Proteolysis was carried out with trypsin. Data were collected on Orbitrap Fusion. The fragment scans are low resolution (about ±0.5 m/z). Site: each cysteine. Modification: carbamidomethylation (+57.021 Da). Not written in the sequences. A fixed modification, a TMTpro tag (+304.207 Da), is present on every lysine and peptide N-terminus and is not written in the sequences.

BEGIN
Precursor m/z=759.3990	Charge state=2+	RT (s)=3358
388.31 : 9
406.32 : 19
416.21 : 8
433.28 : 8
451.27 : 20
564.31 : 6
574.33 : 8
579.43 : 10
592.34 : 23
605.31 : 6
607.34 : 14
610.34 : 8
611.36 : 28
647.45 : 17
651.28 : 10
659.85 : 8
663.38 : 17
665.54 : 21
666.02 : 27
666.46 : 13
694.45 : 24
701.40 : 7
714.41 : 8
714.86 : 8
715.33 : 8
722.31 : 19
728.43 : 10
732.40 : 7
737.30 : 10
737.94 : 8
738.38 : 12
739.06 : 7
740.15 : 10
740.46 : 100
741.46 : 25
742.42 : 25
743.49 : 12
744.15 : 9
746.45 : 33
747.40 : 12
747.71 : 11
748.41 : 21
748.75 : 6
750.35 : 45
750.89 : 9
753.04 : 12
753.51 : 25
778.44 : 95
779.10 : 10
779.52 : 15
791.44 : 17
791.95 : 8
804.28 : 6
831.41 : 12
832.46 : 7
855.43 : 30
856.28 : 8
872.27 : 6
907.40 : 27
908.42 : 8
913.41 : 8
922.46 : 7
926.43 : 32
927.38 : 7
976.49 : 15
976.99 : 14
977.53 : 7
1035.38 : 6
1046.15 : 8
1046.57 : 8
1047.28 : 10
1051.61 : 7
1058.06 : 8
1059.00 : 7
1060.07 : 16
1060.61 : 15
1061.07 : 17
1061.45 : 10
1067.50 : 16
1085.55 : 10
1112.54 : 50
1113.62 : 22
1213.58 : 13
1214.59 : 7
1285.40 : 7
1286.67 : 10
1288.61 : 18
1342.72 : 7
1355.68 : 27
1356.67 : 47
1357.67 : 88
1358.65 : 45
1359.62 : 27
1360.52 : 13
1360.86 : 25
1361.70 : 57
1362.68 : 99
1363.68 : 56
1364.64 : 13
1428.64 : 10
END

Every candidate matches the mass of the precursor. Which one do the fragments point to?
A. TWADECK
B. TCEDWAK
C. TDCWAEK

Answer: A, TWADECK.

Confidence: firm, 99%
Fragment matches: 406.32 b1 | 433.28 y1-H2O | 451.27 y1 | 564.31 a2 | 574.33 b2-H2O | 592.34 b2 | 611.36 y2 | 663.38 b3 | 740.46 y3 | 741.46 y3 iso1 | 750.35 p-H2O++ | 778.44 b4 | 855.43 y4 | 856.28 y4 iso1 | 907.40 b5 | 926.43 y5 | 927.38 y5 iso1 | 1067.50 b6 | 1112.54 y6 | 1113.62 y6 iso1